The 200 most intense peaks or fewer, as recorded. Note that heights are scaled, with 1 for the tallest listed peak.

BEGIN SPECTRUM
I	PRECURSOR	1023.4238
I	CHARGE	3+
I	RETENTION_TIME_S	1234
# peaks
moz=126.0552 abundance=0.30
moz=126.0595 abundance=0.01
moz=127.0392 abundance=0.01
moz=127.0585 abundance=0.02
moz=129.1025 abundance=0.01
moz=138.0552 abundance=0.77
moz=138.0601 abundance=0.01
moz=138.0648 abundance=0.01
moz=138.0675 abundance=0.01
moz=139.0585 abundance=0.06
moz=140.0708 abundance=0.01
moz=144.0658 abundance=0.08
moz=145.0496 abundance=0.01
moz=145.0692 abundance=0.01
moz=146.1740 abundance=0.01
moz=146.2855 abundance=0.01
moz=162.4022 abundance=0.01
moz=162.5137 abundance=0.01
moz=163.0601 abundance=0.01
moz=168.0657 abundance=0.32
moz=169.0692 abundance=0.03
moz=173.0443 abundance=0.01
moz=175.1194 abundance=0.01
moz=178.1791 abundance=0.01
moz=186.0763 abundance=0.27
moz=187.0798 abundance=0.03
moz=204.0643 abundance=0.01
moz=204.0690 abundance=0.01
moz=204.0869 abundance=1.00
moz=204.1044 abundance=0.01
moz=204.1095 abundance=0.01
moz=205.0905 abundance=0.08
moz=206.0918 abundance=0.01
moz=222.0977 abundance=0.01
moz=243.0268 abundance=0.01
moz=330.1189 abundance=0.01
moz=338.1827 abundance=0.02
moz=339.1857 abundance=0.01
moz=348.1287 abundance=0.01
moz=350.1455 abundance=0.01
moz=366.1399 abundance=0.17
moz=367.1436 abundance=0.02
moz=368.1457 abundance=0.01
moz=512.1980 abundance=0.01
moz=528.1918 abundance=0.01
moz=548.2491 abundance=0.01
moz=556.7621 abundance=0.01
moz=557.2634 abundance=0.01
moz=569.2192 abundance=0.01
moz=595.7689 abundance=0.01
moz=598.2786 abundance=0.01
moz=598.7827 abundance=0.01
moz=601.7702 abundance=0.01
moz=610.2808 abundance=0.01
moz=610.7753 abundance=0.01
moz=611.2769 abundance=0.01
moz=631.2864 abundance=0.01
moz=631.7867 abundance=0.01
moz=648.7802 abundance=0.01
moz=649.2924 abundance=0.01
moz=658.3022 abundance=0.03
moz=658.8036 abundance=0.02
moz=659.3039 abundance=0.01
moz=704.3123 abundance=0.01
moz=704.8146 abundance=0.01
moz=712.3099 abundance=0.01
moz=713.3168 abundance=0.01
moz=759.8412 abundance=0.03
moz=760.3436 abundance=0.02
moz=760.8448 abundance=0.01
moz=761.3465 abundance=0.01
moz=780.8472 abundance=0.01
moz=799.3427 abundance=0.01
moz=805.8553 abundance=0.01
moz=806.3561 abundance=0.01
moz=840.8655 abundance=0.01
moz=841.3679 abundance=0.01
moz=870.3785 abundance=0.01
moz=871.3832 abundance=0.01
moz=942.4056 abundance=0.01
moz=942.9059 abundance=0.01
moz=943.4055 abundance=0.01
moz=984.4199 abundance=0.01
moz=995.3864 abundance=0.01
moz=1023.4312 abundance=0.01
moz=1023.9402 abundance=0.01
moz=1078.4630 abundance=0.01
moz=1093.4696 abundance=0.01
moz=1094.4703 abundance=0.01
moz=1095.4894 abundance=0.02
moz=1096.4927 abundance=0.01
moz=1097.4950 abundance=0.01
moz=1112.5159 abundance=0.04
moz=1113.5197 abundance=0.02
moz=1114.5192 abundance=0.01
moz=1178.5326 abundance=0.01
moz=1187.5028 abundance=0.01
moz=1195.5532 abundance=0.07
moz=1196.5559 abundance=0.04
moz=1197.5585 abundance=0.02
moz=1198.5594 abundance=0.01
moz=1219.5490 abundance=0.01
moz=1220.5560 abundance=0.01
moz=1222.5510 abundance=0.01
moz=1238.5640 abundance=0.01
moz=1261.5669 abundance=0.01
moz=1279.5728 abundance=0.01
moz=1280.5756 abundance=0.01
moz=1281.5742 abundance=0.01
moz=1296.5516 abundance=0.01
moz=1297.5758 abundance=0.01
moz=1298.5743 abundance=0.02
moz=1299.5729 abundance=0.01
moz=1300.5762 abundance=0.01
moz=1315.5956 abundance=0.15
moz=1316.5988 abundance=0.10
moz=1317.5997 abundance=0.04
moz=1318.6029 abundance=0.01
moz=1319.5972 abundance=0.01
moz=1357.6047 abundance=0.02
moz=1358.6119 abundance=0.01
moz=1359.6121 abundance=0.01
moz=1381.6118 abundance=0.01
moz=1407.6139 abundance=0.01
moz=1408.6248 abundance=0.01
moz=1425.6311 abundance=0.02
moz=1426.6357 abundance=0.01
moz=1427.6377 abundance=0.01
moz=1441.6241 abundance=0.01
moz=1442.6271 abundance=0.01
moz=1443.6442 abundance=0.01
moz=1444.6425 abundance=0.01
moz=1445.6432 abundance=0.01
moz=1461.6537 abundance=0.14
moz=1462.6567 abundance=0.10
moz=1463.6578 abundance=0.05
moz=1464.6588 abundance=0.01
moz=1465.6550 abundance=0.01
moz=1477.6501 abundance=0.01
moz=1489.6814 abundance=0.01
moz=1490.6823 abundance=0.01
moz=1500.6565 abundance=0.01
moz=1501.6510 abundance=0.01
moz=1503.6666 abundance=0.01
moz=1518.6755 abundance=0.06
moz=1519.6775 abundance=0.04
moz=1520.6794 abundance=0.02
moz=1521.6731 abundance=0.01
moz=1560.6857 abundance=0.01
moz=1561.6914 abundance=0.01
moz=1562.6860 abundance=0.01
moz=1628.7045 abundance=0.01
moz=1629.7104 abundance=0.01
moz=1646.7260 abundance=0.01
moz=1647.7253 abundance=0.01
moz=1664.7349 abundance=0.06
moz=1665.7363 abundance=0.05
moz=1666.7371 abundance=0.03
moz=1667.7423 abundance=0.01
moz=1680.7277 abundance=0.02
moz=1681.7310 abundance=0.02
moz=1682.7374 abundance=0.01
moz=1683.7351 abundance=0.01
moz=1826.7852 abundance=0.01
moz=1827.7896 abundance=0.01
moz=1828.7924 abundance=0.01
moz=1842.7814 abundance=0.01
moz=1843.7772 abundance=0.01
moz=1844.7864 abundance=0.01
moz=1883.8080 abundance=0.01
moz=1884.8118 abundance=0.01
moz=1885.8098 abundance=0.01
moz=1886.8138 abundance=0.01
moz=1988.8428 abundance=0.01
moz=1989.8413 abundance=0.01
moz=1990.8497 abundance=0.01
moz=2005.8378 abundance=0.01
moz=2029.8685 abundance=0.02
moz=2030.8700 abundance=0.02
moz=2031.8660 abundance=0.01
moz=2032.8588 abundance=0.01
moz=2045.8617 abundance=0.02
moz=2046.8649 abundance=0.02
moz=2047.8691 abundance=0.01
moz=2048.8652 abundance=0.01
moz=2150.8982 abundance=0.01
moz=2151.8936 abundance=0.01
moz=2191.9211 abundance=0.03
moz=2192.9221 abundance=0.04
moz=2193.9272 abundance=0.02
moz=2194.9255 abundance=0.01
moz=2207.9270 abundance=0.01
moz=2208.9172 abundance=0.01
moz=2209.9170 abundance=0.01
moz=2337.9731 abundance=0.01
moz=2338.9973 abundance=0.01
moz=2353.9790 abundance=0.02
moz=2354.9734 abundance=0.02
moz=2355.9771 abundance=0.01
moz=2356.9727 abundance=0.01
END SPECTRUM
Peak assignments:
y(2) +YR 338.1827
y(7) 870.3785
ox HexNAc fragment 138.0552
ox HexNAc fragment 144.0658
ox HexNAc-2H2O 168.0657
ox HexNAc-H2O 186.0763
ox HexNAc 204.0869
ox HexHexNAc 366.1399
ox HexHexNAcFuc 512.1980
Y1^2 658.3022
Y2^2 759.8412
Y0 1112.5159
Y1 1315.5956
Y1+Fuc 1461.6537
Y2 1518.6755
Y2+Fuc 1664.7349
Y3 1680.7277
Y4 1842.7814
ox HexNAc fragment isotope 145.0692
ox HexNAc-2H2O isotope 169.0692
ox HexNAc-H2O isotope 187.0798
ox HexNAc isotope 205.0905
ox HexNAc 2nd isotope 206.0918
y(2) isotope 339.1857
ox HexHexNAc isotope 367.1436
ox HexHexNAc 2nd isotope 368.1457
Y1^2 isotope 658.8036
Y1^2 2nd isotope 659.3039
Y2^2 isotope 760.3436
Y2^2 2nd isotope 760.8448
Y2^2 3rd isotope 761.3465
y(7) isotope 871.3832
Y0 isotope 1113.5197
Y0 2nd isotope 1114.5192
Y1 isotope 1316.5988
Y1 2nd isotope 1317.5997
Y1 3rd isotope 1318.6029
Y1+Fuc isotope 1462.6567
Y1+Fuc 2nd isotope 1463.6578
Y1+Fuc 3rd isotope 1464.6588
Y2 isotope 1519.6775
Y2 2nd isotope 1520.6794
Y2 3rd isotope 1521.6731
Y2+Fuc isotope 1665.7363
Y2+Fuc 2nd isotope 1666.7371
Y2+Fuc 3rd isotope 1667.7423
Y3 isotope 1681.7310
Y3 2nd isotope 1682.7374
Y3 3rd isotope 1683.7351
Y4 isotope 1843.7772
Y4 2nd isotope 1844.7864
Best hit: KNASNMEYR, glycosylated (about 1956 Da of glycan, composition uncertain) [90%]
Observed mass: 3067.250 Da

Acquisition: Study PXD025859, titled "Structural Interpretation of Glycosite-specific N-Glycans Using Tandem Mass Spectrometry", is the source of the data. Proteins reduced (DTT), alkylated (iodoacetamide), trypsin digested twice, desalted on C18/HLB; intact glycopeptides enriched by Oasis MAX and/or ZIC-HILIC in different orders; some treated with exoglycosidases; LC-MS/MS on Orbitrap Fusion Lumos with stepped collision energy. Experimental condition: organism: Mus musculus; material: brain; treatment: untreated; extract: MAX glycopeptide enrichment. Protease used: trypsin. Instrument and fragmentation method: Orbitrap Fusion Lumos, HCD.